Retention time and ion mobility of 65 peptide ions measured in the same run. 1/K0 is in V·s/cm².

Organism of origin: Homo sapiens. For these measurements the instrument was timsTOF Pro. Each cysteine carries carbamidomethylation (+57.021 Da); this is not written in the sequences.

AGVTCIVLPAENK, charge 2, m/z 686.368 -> 1/K0 0.983, RT 52.9 min
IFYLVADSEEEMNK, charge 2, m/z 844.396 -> 1/K0 1.084, RT 66.8 min
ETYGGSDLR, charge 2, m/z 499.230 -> 1/K0 0.845, RT 23.6 min
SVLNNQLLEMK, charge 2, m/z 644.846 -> 1/K0 0.971, RT 60.1 min
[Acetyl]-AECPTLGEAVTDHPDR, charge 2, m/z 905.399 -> 1/K0 1.107, RT 48.9 min
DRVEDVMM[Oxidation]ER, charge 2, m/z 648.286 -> 1/K0 0.954, RT 33.2 min
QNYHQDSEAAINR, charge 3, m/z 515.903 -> 1/K0 0.788, RT 20.1 min
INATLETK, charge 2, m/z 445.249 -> 1/K0 0.786, RT 25.2 min
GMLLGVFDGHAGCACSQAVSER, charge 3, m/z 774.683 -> 1/K0 0.991, RT 61.5 min
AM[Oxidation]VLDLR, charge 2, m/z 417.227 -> 1/K0 0.801, RT 38.8 min
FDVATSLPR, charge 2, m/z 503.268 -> 1/K0 0.835, RT 51.4 min
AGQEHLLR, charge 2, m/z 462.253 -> 1/K0 0.831, RT 14.9 min
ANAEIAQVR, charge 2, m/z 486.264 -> 1/K0 0.825, RT 24.7 min
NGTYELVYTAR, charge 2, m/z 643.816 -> 1/K0 0.943, RT 55.9 min
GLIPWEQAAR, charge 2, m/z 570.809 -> 1/K0 0.872, RT 60.7 min
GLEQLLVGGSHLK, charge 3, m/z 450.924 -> 1/K0 0.795, RT 61.3 min
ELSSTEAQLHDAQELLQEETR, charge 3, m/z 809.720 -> 1/K0 0.960, RT 70.3 min
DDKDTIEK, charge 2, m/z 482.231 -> 1/K0 0.801, RT 0.5 min
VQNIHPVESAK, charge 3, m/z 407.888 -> 1/K0 0.788, RT 18.8 min
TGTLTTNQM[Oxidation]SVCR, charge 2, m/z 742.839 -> 1/K0 0.978, RT 25.5 min
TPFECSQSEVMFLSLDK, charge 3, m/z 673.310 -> 1/K0 0.865, RT 59.4 min
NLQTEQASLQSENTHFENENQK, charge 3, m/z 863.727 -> 1/K0 0.950, RT 39.8 min
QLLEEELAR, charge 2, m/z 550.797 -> 1/K0 0.889, RT 47.6 min
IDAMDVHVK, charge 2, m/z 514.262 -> 1/K0 0.878, RT 33.7 min
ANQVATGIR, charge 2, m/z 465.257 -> 1/K0 0.809, RT 20.4 min
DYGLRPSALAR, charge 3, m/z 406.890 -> 1/K0 0.772, RT 40.9 min
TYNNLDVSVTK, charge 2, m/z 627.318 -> 1/K0 0.925, RT 39.8 min
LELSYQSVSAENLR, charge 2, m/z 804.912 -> 1/K0 1.057, RT 59.6 min
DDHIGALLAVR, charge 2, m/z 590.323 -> 1/K0 0.910, RT 56.0 min
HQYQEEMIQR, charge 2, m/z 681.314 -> 1/K0 0.978, RT 25.0 min
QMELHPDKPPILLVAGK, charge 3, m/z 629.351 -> 1/K0 0.845, RT 59.1 min
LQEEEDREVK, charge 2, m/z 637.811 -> 1/K0 0.937, RT 16.2 min
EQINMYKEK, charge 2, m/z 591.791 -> 1/K0 0.872, RT 12.7 min
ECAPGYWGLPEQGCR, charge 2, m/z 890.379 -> 1/K0 1.097, RT 56.8 min
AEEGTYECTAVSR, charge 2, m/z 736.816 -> 1/K0 0.986, RT 27.9 min
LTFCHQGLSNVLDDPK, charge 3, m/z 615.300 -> 1/K0 0.835, RT 55.9 min
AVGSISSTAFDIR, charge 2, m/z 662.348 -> 1/K0 0.977, RT 57.1 min
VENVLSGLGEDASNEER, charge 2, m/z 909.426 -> 1/K0 1.092, RT 55.9 min
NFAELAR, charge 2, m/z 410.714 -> 1/K0 0.778, RT 34.4 min
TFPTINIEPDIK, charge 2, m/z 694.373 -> 1/K0 1.010, RT 72.1 min
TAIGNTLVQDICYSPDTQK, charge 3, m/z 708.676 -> 1/K0 0.932, RT 66.0 min
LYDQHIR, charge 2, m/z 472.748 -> 1/K0 0.830, RT 19.6 min
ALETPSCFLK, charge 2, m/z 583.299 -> 1/K0 0.912, RT 54.3 min
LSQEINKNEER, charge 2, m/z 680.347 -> 1/K0 0.991, RT 16.6 min
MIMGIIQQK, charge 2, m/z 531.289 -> 1/K0 0.870, RT 51.5 min
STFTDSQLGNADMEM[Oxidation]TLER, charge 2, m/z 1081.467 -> 1/K0 1.190, RT 59.3 min
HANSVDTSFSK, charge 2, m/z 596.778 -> 1/K0 0.890, RT 18.9 min
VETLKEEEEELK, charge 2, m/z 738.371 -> 1/K0 1.046, RT 36.6 min
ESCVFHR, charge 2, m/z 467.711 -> 1/K0 0.815, RT 16.2 min
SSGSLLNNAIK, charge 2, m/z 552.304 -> 1/K0 0.891, RT 40.5 min
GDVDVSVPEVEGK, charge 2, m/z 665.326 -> 1/K0 0.948, RT 48.0 min
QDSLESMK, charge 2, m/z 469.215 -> 1/K0 0.838, RT 24.0 min
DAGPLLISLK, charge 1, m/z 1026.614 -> 1/K0 1.233, RT 69.4 min
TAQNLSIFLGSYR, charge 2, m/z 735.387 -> 1/K0 1.008, RT 70.3 min
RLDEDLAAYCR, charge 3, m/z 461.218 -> 1/K0 0.783, RT 40.2 min
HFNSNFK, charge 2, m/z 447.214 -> 1/K0 0.790, RT 12.6 min
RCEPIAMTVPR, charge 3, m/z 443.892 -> 1/K0 0.777, RT 37.7 min
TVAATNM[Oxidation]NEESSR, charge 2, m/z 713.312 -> 1/K0 0.947, RT 14.6 min
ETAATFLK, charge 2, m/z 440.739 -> 1/K0 0.807, RT 36.4 min
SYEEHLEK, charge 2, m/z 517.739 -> 1/K0 0.864, RT 17.1 min
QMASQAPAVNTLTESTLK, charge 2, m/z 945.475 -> 1/K0 1.145, RT 55.6 min
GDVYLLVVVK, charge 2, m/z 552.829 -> 1/K0 0.914, RT 71.7 min
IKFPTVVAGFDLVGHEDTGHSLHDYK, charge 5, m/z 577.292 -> 1/K0 0.863, RT 67.5 min
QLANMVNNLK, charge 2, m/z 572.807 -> 1/K0 0.913, RT 44.8 min
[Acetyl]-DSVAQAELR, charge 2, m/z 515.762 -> 1/K0 0.842, RT 18.2 min